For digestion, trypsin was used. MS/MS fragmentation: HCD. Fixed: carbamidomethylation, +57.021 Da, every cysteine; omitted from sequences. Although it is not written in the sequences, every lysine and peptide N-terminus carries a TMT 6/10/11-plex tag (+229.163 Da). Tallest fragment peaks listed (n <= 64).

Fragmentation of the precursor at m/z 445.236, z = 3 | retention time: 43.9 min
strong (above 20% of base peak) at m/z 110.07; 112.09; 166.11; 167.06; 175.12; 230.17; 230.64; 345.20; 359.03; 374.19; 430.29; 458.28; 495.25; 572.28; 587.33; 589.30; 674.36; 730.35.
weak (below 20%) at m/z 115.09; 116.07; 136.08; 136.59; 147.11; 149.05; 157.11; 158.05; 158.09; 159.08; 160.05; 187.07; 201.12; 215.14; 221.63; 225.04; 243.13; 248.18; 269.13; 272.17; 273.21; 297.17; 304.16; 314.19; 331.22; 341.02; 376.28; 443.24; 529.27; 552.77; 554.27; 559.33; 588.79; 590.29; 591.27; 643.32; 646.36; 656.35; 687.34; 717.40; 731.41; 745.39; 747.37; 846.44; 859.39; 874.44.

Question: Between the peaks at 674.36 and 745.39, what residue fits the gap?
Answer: A gap of 71.03 fits alanine (A), residue mass 71.04.

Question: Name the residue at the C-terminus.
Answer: R, arginine.

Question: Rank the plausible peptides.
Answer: {"DLESAEERR": "confident"}

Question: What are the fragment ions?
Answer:
* 175.12 = y1
* 331.22 = y2
* 166.11 = y2^2+
* 230.64 = y3^2+
* 589.30 = y4
* 747.37 = y6
* 374.19 = y6^2+
* 495.25 = y8^2+
* 345.20 = b1
* 458.28 = b2
* 587.33 = b3
* 674.36 = b4
* 745.39 = b5
* 874.44 = b6
* 157.11 = y1-H2O
* 158.09 = y1-NH3
* 314.19 = y2-NH3
* 443.24 = y3-NH3
* 221.63 = y3-H2O^2+
* 572.28 = y4-NH3
* 643.32 = y5-NH3
* 730.35 = y6-NH3
* 859.39 = y7-NH3
* 656.35 = b4-H2O
* 430.29 = a2
* 559.33 = a3
* 646.36 = a4
* 717.40 = a5
* 846.44 = a6
* 159.08 = SA internal
* 215.14 = LE-CO internal
* 243.13 = LE internal
* 112.09 = imm(R-NH3)
* 230.17 = intact tag

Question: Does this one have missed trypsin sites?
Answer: 1 missed, following R8.